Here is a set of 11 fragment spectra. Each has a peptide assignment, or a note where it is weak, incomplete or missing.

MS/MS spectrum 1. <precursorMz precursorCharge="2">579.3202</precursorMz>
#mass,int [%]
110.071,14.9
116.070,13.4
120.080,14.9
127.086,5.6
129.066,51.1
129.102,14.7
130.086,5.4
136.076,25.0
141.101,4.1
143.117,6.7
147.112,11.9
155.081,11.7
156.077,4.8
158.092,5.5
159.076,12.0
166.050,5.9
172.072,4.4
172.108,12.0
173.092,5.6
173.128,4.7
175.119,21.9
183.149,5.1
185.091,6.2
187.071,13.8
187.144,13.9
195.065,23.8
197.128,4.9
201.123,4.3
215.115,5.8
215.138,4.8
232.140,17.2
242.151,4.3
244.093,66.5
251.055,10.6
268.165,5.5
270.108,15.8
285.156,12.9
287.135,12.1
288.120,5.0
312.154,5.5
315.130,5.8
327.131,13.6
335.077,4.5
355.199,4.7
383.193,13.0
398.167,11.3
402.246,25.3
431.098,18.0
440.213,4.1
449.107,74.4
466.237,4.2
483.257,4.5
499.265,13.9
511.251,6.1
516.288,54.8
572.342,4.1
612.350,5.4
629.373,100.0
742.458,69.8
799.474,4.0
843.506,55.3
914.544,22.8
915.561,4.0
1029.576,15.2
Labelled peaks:
m/z 129.066: b2
m/z 155.081: int. AT-18
m/z 158.092: y1-17
m/z 159.076: int. AD-28
m/z 172.072: int. NG
m/z 173.092: int. AT
m/z 175.119: y1
m/z 187.071: int. AD
m/z 187.144: int. TL-28
m/z 197.128: int. TL-18
m/z 215.115: y2-17
m/z 215.138: int. TL
m/z 232.140: y2
m/z 244.093: b3
m/z 270.108: int. DAT-18
m/z 285.156: int. ING
m/z 287.135: a4
m/z 288.120: int. DAT
m/z 315.130: b4
m/z 398.167: b5-18
m/z 402.246: y4
m/z 499.265: y5-17
m/z 511.251: b6-18
m/z 516.288: y5
m/z 612.350: y6-17
m/z 629.373: y6
m/z 742.458: y7
m/z 843.506: y8
m/z 914.544: y9
m/z 1029.576: y10
Interpretation: GADATLINGLGR
Certainty: very high
Modifications: none | Chemical formula: C48H84N16O17 | Precursor mass error: +5.0 ppm | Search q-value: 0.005

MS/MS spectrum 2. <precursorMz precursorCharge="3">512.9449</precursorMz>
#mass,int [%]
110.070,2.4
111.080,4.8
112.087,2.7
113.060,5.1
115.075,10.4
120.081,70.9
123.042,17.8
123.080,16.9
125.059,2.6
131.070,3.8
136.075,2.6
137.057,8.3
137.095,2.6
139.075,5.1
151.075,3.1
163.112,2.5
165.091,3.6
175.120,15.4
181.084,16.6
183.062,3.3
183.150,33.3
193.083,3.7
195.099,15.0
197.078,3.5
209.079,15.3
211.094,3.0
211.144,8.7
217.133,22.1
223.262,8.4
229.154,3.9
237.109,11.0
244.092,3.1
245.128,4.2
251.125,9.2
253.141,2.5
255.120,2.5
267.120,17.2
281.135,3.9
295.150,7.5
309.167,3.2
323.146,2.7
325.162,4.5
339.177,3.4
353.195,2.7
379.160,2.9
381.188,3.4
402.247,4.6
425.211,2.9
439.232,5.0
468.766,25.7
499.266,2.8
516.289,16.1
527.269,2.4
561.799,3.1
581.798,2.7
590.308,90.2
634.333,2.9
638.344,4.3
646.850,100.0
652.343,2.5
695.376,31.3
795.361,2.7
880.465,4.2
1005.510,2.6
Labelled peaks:
m/z 112.087: R-17 immonium
m/z 120.081: F immonium
m/z 175.120: y1
m/z 183.150: int. PL-28
m/z 211.144: int. PL
m/z 217.133: a2
m/z 245.128: b2
m/z 379.160: int. LGAD(+21.98)
m/z 402.247: y4
m/z 499.266: y5-17
m/z 516.289: y5
m/z 561.799: y11^2
m/z 581.798: y12-17^2
m/z 590.308: y12^2
m/z 646.850: y13^2
m/z 695.376: y14^2
m/z 795.361: b8
Interpretation: FPLGADATLINGLGR with a sodium ion in place of a proton (+21.982 Da) (unlocalised)
Certainty: high

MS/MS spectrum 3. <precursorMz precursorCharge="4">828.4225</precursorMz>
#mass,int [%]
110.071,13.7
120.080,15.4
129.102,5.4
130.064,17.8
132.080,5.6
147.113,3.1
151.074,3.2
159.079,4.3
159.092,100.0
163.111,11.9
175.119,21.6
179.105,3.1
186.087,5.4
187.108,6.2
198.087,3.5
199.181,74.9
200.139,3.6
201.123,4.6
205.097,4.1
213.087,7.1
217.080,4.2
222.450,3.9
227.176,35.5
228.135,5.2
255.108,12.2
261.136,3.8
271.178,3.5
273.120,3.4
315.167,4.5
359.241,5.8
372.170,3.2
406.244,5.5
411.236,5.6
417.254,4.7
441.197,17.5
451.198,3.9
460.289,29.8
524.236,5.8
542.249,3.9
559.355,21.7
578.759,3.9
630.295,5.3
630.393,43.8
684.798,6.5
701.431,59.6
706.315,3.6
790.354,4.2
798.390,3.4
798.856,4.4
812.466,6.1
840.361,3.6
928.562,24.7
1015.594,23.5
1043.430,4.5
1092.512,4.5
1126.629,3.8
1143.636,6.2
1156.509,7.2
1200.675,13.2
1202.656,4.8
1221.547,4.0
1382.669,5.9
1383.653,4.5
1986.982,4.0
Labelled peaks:
m/z 110.071: H immonium
m/z 120.080: F immonium
m/z 159.092: W immonium
m/z 175.119: y1
m/z 186.087: int. GQ
m/z 187.108: int. SV
m/z 199.181: a2
m/z 200.139: int. VQ-28
m/z 201.123: int. VT
m/z 205.097: int. FG
m/z 213.087: int. PD
m/z 217.080: int. DT
m/z 227.176: b2
m/z 228.135: int. VQ
m/z 255.108: int. GQS-18
m/z 271.178: y2-17
m/z 273.120: int. GQS
m/z 315.167: int. QSV
m/z 359.241: y3
m/z 372.170: int. WGQ
m/z 406.244: y8-18^2
m/z 441.197: int. DIPD
m/z 451.198: int. FGVM(+15.99)
m/z 460.289: y4
m/z 542.249: int. PDIDT
m/z 559.355: y5
m/z 630.393: y6
m/z 701.431: y7
m/z 812.466: y8-17
m/z 928.562: y9
m/z 1015.594: y10
m/z 1126.629: y11-17
m/z 1143.636: y11
m/z 1200.675: y12
m/z 1382.669: b12
Interpretation: IIFGVM(+15.99)NEPHDIPDIDTWGQSVQAAVTAIR at M+1
Certainty: high
Modifications: oxidation on M6 | Chemical formula: C147H229N39O46S | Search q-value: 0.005

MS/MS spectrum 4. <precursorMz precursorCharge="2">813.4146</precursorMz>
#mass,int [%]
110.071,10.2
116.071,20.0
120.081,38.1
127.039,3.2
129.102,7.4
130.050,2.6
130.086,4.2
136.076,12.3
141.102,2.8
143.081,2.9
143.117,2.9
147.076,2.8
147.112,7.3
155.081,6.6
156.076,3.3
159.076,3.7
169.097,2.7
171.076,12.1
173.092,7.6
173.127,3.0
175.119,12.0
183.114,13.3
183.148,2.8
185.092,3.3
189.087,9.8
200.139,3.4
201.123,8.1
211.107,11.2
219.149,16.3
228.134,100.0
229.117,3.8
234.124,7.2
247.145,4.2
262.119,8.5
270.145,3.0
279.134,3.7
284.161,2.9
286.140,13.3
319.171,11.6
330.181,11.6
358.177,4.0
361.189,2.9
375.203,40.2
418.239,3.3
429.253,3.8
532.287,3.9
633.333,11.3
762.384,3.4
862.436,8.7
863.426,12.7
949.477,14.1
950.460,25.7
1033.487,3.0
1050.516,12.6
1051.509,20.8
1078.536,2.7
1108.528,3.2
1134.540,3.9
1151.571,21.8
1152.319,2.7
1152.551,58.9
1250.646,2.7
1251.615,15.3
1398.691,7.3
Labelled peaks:
m/z 120.081: F immonium
m/z 171.076: int. TS-18
m/z 173.127: int. VT-28
m/z 175.119: y1
m/z 183.114: int. VT-18
m/z 189.087: int. TS
m/z 200.139: a2
m/z 201.123: int. VT
m/z 211.107: b2-17
m/z 219.149: int. FV-28
m/z 228.134: b2
m/z 234.124: int. NF-28
m/z 247.145: int. FV
m/z 262.119: int. NF
m/z 319.171: y3
m/z 358.177: b3-17
m/z 361.189: int. NFV
m/z 375.203: b3
m/z 418.239: y4
m/z 532.287: y5
m/z 633.333: y6
m/z 762.384: y7
m/z 863.426: y8
m/z 950.460: y9
m/z 1033.487: y10-18
m/z 1051.509: y10
m/z 1134.540: y11-18
m/z 1152.551: y11
m/z 1251.615: y12
m/z 1398.691: y13
Interpretation: LNFVTTSTQ(+0.98)TNVGSR
Certainty: very high
Modifications: deamidation on Q9 | Chemical formula: C68H112N20O26 | Precursor mass error: +5.5 ppm | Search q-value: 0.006

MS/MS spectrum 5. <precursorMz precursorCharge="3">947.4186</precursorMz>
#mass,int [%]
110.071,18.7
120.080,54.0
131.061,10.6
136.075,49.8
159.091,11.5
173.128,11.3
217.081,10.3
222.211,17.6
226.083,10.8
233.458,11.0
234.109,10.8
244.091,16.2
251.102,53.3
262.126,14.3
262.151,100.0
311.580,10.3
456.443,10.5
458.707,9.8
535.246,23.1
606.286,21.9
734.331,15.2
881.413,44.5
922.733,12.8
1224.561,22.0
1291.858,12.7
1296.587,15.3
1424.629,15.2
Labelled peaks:
m/z 120.080: F immonium
m/z 136.075: Y immonium
m/z 217.081: int. TD
m/z 226.083: int. EN-18
m/z 244.091: int. EN
m/z 251.102: a2
m/z 262.151: y2
m/z 535.246: y5
m/z 606.286: y6
m/z 734.331: y7
m/z 881.413: y8
m/z 1224.561: y12
m/z 1424.629: y14
Interpretation: DYENELFDFEIEAGGTQFQAGTDSR at M+1
Certainty: high
Modifications: none | Chemical formula: C123H175N31O47 | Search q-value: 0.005

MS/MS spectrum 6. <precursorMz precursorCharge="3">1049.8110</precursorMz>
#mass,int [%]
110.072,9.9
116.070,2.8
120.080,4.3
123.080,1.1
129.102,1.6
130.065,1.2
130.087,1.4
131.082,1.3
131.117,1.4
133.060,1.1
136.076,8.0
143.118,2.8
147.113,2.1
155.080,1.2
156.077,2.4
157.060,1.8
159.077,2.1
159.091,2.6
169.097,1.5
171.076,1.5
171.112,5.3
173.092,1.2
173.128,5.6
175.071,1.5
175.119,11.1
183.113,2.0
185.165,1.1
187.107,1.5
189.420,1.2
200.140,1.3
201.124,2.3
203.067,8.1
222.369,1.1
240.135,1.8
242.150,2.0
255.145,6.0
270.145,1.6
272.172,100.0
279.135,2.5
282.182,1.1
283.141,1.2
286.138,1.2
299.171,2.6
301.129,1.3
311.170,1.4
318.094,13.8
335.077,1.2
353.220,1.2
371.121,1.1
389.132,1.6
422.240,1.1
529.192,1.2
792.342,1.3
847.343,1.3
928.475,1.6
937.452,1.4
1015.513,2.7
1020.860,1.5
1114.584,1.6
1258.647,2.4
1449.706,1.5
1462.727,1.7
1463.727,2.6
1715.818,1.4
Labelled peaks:
m/z 110.072: H immonium
m/z 120.080: F immonium
m/z 131.082: int. GT-28
m/z 159.077: int. GT
m/z 159.091: W immonium
m/z 169.097: int. SV-18
m/z 175.071: a2
m/z 175.119: y1
m/z 187.107: int. SV
m/z 203.067: b2
m/z 242.150: int. QI
m/z 255.145: y2-17
m/z 272.172: y2
m/z 301.129: int. NW
m/z 318.094: b3
m/z 371.121: b4-18
m/z 389.132: b4
m/z 529.192: b6-18
m/z 1015.513: y10
m/z 1114.584: y11
m/z 1258.647: y13
m/z 1462.727: y15
m/z 1463.727: y15 iso1
Interpretation: SDDAGTNWAQIN(+0.98)DASHGFGSVSSNVIAGDPR at M+1
Certainty: very low
Other possibilities: SDDAGTNWAQINDASHGFGSVSSNVIAGDPR at M+2 (very low); SDDAGTN(+0.98)WAQINDASHGFGSVSSNVIAGDPR at M+1 (very low); SDDAGTNWAQ(+0.98)INDASHGFGSVSSNVIAGDPR at M+1 (very low)

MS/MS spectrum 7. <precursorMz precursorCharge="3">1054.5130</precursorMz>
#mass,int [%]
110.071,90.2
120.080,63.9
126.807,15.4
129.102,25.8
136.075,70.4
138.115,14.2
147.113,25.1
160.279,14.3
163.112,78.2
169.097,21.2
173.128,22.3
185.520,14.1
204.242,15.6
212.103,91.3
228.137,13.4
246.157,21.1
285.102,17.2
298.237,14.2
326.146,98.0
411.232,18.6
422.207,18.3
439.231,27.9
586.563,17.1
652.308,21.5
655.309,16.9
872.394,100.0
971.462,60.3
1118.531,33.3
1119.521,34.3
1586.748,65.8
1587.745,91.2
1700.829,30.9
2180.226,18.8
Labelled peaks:
m/z 110.071: H immonium
m/z 120.080: F immonium
m/z 136.075: Y immonium
m/z 212.103: int. PN
m/z 228.137: int. NL
m/z 246.157: y2
m/z 285.102: int. HM(+15.99)
m/z 326.146: int. PNN
m/z 439.231: int. PNNL
m/z 652.308: y5
m/z 655.309: b6
m/z 872.394: y7
m/z 971.462: y8
m/z 1118.531: y9
Interpretation: TDPNNLYPFLHM(+15.99)LPSGNIFVGYYNEAR at M+3
Certainty: low
Other possibilities: TDPNNLYPFLHM(+15.99)LPSGN(+0.98)IFVGYYNEAR at M+2 (very low)

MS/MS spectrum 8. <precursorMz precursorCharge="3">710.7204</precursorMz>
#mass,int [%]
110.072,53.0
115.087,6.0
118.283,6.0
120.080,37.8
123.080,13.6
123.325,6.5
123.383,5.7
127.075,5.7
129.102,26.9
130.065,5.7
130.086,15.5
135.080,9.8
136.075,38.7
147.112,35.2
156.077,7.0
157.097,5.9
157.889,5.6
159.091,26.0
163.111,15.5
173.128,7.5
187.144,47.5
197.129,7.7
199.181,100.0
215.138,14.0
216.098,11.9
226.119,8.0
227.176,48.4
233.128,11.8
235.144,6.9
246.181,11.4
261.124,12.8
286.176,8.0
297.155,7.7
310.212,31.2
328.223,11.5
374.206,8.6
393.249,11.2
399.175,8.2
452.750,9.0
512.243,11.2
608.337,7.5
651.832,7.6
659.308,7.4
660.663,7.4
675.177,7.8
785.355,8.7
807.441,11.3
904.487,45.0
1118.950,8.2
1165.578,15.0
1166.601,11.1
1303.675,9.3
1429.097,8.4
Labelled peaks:
m/z 110.072: H immonium
m/z 120.080: F immonium
m/z 129.102: y1-18
m/z 130.086: y1-17
m/z 147.112: y1
m/z 159.091: W immonium
m/z 187.144: int. LT-28
m/z 197.129: y3^2
m/z 199.181: a2
m/z 215.138: int. LT
m/z 216.098: int. SQ
m/z 226.119: int. PGA
m/z 227.176: b2
m/z 246.181: y2
m/z 286.176: int. TLA
m/z 297.155: int. PGAA
m/z 310.212: b3-18
m/z 328.223: b3
m/z 393.249: y3
m/z 399.175: int. HGGF
m/z 452.750: y9^2
m/z 512.243: int. PGAASQ
m/z 608.337: y5
m/z 651.832: y13^2
m/z 807.441: y8
m/z 904.487: y9
m/z 1303.675: b13-18
Interpretation: ILTLAAGWHGGFPGAASQFVK at M+2
Certainty: very high
Modifications: none | Chemical formula: C101H150N26O25

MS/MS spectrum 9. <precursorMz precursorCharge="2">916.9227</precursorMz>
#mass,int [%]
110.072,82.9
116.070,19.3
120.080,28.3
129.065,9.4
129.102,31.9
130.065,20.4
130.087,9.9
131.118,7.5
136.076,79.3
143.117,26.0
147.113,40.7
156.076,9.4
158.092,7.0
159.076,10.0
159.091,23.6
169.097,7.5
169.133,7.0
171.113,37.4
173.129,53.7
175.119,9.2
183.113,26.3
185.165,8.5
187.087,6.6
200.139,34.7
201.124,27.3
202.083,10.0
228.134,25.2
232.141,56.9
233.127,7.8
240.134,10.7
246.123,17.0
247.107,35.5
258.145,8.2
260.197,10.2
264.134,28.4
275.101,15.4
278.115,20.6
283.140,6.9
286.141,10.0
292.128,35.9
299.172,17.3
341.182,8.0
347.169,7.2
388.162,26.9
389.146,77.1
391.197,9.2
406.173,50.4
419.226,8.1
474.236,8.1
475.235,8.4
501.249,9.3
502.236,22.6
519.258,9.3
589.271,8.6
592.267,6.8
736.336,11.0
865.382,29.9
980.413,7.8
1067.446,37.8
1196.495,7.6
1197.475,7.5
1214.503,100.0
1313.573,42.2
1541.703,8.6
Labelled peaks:
m/z 120.080: F immonium
m/z 136.076: Y immonium
m/z 158.092: y1-17
m/z 175.119: y1
m/z 200.139: int. NL-28
m/z 228.134: int. NL
m/z 232.141: y2
m/z 264.134: a2
m/z 275.101: b2-17
m/z 278.115: int. YN
m/z 292.128: b2
m/z 347.169: y3
m/z 388.162: b3-18
m/z 389.146: b3-17
m/z 391.197: int. YNL
m/z 406.173: b3
m/z 501.249: b4-18
m/z 502.236: b4-17
m/z 519.258: b4
m/z 589.271: y5
m/z 736.336: y6
m/z 865.382: y7
m/z 980.413: y8
m/z 1067.446: y9
m/z 1196.495: y10-18
m/z 1197.475: y10-17
m/z 1214.503: y10
m/z 1313.573: y11
Interpretation: QYNLVFSDEFNQDGR at M+1
Certainty: very high
Modifications: none | Chemical formula: C80H114N22O28 | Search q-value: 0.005

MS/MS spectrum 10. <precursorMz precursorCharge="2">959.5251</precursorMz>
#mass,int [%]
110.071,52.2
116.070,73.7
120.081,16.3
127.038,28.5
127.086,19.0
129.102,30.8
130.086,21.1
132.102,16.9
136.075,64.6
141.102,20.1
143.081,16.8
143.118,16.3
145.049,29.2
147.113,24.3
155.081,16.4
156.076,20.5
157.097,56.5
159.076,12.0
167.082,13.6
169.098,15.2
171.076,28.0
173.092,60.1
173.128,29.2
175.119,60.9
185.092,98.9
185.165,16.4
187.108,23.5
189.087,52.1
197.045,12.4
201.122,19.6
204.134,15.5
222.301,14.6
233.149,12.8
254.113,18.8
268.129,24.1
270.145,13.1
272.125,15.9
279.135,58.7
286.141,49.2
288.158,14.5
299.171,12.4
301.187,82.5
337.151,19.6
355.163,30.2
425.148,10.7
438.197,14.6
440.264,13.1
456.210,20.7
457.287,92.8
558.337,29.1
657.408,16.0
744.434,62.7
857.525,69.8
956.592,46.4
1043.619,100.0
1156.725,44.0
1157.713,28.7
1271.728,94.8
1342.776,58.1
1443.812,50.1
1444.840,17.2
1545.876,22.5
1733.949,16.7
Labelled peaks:
m/z 127.086: int. PG-28
m/z 155.081: int. PG
m/z 157.097: a2
m/z 167.082: b2-18
m/z 169.098: int. SV-18
m/z 171.076: int. ST-18
m/z 173.092: int. TA
m/z 173.128: int. LS-28
m/z 175.119: y1
m/z 185.092: b2
m/z 187.108: int. SV
m/z 189.087: int. ST
m/z 201.122: int. LS
m/z 254.113: b3-18
m/z 268.129: int. PST-18
m/z 270.145: int. SVT-18
m/z 272.125: b3
m/z 286.141: int. PST
m/z 288.158: int. SVT
m/z 355.163: b4-18
m/z 440.264: y4-17
m/z 456.210: b5-18
m/z 457.287: y4
m/z 558.337: y5
m/z 657.408: y6
m/z 744.434: y7
m/z 857.525: y8
m/z 956.592: y9
m/z 1043.619: y10
m/z 1156.725: y11
m/z 1271.728: y12
m/z 1342.776: y13
m/z 1443.812: y14
Interpretation: SPSTTTADLSVISVTPGKR at M+1
Certainty: very high
Modifications: none | Chemical formula: C81H141N23O30 | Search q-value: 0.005

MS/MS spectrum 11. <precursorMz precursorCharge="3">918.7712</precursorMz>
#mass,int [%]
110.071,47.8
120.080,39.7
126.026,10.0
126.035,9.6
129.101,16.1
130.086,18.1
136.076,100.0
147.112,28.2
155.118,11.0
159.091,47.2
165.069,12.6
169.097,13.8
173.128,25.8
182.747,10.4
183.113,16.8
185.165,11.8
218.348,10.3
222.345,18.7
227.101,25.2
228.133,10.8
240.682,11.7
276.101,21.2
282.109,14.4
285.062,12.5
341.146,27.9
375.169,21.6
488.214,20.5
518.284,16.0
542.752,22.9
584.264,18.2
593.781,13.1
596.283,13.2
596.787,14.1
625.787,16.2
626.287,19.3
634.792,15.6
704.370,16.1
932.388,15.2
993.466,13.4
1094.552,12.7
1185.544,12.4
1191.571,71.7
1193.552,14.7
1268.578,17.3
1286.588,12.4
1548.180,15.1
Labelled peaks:
m/z 110.071: H immonium
m/z 120.080: F immonium
m/z 129.101: y1-18
m/z 130.086: y1-17
m/z 136.076: Y immonium
m/z 147.112: y1
m/z 159.091: W immonium
m/z 227.101: int. PE
m/z 228.133: int. QV
m/z 276.101: b2
m/z 341.146: b5-17^2
m/z 375.169: b3
m/z 488.214: int. PENF
m/z 518.284: y4
m/z 542.752: b9^2
m/z 584.264: b10-18^2
m/z 596.283: y9^2
m/z 596.787: y9^2 iso1
m/z 634.792: b11-18^2
m/z 704.370: y5
m/z 1185.544: b10
m/z 1191.571: y9
m/z 1268.578: b11-18
m/z 1286.588: b11
Interpretation: M(+15.99)QVWHGTIDTTLYPENFWEEIK at M+1
Certainty: high
Modifications: oxidation on M1 | Chemical formula: C127H181N29O38S | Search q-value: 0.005

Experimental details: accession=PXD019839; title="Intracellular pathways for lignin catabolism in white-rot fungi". Species listed for the study: Trametes versicolor and Gelatoporia subvermispora. The study asks whether white-rot fungi (Trametes versicolor and Gelatoporia subvermispora) take up lignin-derived aromatic compounds and route them into central carbon metabolism through intracellular catabolic pathways. Multi-omics, including proteomics of fungal cultures likely grown on poplar, was used. For digestion, trypsin was used. MS used: Q Exactive.